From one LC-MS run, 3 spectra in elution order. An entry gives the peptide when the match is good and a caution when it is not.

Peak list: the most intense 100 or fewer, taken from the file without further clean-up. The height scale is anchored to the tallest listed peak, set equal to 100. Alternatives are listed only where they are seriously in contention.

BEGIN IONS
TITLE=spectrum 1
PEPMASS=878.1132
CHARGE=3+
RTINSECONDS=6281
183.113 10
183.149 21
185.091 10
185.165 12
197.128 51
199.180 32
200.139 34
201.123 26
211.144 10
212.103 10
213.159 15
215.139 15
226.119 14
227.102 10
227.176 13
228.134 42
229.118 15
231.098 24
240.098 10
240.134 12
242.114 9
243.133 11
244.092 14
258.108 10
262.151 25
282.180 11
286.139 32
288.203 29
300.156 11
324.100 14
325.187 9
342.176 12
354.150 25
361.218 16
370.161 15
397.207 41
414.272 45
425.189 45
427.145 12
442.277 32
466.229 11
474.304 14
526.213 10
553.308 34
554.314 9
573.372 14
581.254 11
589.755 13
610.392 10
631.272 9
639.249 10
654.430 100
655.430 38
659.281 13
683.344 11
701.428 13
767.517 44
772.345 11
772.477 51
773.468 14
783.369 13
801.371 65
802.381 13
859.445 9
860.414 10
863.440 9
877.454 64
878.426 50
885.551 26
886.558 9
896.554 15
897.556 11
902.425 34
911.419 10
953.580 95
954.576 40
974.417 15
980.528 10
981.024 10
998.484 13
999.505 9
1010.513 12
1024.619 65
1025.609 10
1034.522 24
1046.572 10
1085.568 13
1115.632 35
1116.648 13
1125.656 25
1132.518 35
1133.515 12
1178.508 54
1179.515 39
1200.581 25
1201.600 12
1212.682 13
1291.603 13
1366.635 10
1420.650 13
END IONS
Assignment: TFSH[+57.0215]ELSDFGLESTAGEIPVVAIR (possible, 55%) / [+57.0215]-TFSHELSDFGLESTAGEIPVVAIR (unlikely, 10%) / anything else (unlikely, 35%)
The fragments leave the site open.
Identified fragments (top candidate): y6 654.430, y9 953.580, y10 1024.619, b10 1178.508, y7 767.517, int(GEIP) 397.207, y9 isotope 954.576, b10 isotope 1179.515, y6 isotope 655.430, y2 288.203, y11 1125.656, y8 896.554, b8 974.417, y12 1212.682, b5 659.281, b11 1291.603, b10^2 589.755, b12 1420.650, int(GLE) 300.156, y8 isotope 897.556, int(AGE-H2O) 240.098, int(AGE) 258.108

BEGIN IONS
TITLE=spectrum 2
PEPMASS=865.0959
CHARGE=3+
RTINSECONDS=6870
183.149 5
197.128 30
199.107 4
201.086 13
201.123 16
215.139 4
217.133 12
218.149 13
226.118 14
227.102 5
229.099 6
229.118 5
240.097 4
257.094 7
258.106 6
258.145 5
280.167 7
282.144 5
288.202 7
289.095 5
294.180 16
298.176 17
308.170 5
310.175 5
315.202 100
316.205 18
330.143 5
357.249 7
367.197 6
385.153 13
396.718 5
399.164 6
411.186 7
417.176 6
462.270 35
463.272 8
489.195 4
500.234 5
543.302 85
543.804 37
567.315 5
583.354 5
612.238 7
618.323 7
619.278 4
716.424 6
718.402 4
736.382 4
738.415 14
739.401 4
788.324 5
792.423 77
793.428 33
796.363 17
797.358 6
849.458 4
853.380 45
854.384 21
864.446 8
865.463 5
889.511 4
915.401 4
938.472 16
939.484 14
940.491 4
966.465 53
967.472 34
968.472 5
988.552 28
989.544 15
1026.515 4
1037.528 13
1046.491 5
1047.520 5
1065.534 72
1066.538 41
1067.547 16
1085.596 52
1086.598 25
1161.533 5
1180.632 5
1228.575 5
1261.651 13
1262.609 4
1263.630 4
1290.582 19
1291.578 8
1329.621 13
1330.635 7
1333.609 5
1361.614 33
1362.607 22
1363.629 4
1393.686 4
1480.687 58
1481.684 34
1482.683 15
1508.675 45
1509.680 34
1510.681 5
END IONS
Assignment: C[+39.9949]LQSGTLFRDEAFPPVPQSLGYK (likely, 75%) / anything else (unlikely, 25%)
Identified fragments: y10^2 543.302, y7 792.423, a13 1480.687, y10 1085.596, b13 1508.675, y10^2 isotope 543.804, y4-H2O 462.270, a13 isotope 1481.684, b13 isotope 1509.680, y7 isotope 793.428, b12 1361.614, y9 988.552, y10 isotope 1086.598, b12 isotope 1362.607, b11 1290.582, int(PPV) 294.180, a13 2nd isotope 1482.683, b3 385.153, y4-H2O isotope 463.272, b11 isotope 1291.578, b2 257.094, b6-H2O 612.238, y3 367.197, a2 229.099, b9 1046.491, y5 567.315, b10 1161.533, int(SLG) 258.145, a12 1333.609, b13 2nd isotope 1510.681, y7^2 396.718, y2 310.175

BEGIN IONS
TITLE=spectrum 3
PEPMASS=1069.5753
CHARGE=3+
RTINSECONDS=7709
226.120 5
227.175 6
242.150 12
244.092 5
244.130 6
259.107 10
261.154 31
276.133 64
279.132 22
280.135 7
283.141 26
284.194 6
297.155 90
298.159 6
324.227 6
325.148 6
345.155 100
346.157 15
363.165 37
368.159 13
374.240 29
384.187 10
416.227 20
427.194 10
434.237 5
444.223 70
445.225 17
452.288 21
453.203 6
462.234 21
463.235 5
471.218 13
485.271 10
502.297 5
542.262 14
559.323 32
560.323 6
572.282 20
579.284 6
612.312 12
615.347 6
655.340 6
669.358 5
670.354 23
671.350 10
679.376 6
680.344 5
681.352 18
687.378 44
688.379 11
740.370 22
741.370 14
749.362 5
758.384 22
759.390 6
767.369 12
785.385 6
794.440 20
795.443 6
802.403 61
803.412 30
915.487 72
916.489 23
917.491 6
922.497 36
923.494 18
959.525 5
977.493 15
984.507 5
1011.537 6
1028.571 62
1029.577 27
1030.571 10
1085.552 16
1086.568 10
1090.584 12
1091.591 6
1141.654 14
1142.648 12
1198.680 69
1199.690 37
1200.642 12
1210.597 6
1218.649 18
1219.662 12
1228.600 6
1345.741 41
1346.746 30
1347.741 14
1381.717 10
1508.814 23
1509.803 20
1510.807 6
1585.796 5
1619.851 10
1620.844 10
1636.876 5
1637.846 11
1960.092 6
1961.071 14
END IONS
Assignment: no peptide assigned

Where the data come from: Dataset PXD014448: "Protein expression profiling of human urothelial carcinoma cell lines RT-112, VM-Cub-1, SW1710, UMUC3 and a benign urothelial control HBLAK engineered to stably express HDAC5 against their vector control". The sample analysed here came from Homo sapiens. The study examines how stable lentiviral overexpression of HDAC5 changes the proteome of four urothelial carcinoma cell lines (RT112, VM-Cub-1, SW1710, UM-UC-3), each compared with its vector-only control. A benign immortalized urothelial cell line (HBLAK) with vector only was included as a non-cancerous reference. Cells lysed in urea/thiourea/CHAPS buffer, proteins stacked in acrylamide gel, in-gel trypsin digestion; label-free LC-MS on Ultimate 3000 RSLC with 2 h gradient and Q Exactive Plus, data-dependent top10; MaxQuant LFQ. enzyme=trypsin. MS/MS fragmentation: HCD.